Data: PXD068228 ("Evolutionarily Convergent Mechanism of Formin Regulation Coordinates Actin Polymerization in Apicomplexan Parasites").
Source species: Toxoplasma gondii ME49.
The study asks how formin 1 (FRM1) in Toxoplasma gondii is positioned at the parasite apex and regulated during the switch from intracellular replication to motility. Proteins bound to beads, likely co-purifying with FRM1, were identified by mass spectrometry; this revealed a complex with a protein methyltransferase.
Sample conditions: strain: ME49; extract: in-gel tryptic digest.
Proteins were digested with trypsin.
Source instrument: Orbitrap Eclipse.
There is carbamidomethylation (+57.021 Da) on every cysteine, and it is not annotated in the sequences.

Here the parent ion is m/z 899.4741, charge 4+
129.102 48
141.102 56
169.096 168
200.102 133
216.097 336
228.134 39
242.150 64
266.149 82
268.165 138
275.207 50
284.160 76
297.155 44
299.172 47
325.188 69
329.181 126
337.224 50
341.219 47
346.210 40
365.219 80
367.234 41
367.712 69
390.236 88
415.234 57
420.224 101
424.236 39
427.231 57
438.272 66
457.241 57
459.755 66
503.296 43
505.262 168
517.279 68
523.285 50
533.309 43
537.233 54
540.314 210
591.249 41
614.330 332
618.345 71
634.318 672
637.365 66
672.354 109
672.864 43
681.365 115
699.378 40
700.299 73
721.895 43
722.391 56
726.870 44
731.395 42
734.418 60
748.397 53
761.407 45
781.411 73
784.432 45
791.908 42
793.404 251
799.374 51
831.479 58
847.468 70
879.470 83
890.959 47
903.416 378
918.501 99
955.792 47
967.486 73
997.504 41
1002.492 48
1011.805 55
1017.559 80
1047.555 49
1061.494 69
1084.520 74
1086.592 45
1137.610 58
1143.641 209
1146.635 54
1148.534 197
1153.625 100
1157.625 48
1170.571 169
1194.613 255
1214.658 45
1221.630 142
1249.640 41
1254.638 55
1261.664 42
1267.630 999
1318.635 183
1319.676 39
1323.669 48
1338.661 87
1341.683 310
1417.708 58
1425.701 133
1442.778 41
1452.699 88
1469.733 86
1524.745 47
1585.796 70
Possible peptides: {"AQVQLPPPPPQPPAPAVNTVAVSAPPAVPASTNEER": "90%"}
Mods: none | Formula: C160H256N44O50 | Monoisotopic mass: 3593.8842 Da | Precursor mass error: -4.7 ppm | Cleavages seen: 15 of 35 | Organism: Toxoplasma gondii | Neutral mass: 3593.867 Da | Residues whose order the peaks leave open: A1-Q2, P9-Q11, P12-A21, P26-A27, P29-R36
Annotation: b2+ (200.102), internal PPA (266.149), internal PAV (268.165), b3+ (299.172), internal AVSA (329.181), internal VQL (341.219), internal PPAV (365.219), internal PPPQ (420.224), b4+ (427.231), internal VQLP (438.272), internal PPPPQ (517.279), b5-NH3+ (523.285), internal PPAPAV (533.309), b5+ (540.314), internal PPPPPQ (614.330), y12++ (634.318), b6+ (637.365), b7+ (734.418), b8+ (831.479), y8+ (903.416), y9+ (1002.492), b11+ (1153.625), y11+ (1170.571), y25++ (1221.630), y12+ (1267.630), y13+ (1338.661), y14+ (1425.701), y15+ (1524.745)